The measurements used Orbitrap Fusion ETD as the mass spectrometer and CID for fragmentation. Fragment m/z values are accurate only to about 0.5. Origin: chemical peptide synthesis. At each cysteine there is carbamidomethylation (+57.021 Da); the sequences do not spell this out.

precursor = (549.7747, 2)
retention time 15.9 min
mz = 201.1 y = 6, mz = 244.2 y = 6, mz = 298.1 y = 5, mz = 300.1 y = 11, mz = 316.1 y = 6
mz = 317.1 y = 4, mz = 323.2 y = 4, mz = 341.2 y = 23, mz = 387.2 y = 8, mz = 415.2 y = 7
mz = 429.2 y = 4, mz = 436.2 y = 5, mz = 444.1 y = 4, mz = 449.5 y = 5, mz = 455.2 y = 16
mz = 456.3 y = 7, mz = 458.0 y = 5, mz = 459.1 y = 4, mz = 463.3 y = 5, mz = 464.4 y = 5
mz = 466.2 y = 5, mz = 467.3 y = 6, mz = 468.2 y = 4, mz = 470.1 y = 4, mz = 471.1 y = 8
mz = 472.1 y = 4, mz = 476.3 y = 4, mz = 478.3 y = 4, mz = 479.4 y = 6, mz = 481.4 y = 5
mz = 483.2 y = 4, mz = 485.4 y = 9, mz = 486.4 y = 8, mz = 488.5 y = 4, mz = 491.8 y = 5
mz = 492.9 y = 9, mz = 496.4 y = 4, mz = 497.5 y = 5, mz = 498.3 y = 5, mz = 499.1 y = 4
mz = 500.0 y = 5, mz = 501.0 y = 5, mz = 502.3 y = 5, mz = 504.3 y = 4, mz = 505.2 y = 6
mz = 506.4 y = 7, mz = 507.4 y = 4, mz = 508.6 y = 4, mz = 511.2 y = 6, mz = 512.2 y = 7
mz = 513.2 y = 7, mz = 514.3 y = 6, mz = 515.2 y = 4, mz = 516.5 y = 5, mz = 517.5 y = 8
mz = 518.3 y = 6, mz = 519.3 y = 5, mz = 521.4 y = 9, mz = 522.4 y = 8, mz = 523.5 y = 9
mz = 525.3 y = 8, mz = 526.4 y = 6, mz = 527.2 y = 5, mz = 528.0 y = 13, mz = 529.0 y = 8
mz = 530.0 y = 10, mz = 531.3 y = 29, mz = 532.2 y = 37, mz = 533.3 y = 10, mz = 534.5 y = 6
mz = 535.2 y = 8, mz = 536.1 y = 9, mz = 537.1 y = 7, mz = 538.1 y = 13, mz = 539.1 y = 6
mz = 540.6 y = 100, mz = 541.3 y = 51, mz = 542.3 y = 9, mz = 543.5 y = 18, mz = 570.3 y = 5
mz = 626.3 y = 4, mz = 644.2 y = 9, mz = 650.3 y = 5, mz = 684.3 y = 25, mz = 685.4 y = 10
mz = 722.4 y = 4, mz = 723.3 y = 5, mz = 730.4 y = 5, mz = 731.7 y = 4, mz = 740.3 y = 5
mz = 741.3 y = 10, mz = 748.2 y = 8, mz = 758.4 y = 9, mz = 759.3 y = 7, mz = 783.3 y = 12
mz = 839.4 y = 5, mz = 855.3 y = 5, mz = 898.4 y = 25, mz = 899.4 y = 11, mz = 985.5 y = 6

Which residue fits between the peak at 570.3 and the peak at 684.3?
gap=114.0; residue=asparagine (N); residue mass=114.0

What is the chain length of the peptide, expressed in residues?
10 residues.

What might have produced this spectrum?
* LSDVNDNPPK 99%

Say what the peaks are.
540.6 is prec-H2O 2+; 684.3 is y6; 898.4 is y8; 341.2 is y3; 455.2 is y4; 783.3 is y7; 899.4 is y8 isotope; 685.4 is y6 isotope; 741.3 is b7-NH3; 758.4 is b7; 644.2 is b6; 387.2 is a4; 512.2 is b5-NH3; 415.2 is b4; 456.3 is y4 isotope; 244.2 is y2; 316.1 is b3; 985.5 is y9; 201.1 is b2; 570.3 is y5; 298.1 is b3-H2O; 855.3 is b8; 740.3 is b7-H2O; 626.3 is b6-H2O; 323.2 is y3-H2O

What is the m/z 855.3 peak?
Ion: b8. m/z: 855.3. Corresponds to the first 8 residues (LSDVNDNP), charge 1+.

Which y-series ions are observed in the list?
y2, y3, y4, y5, y6, y7, y8 and y9.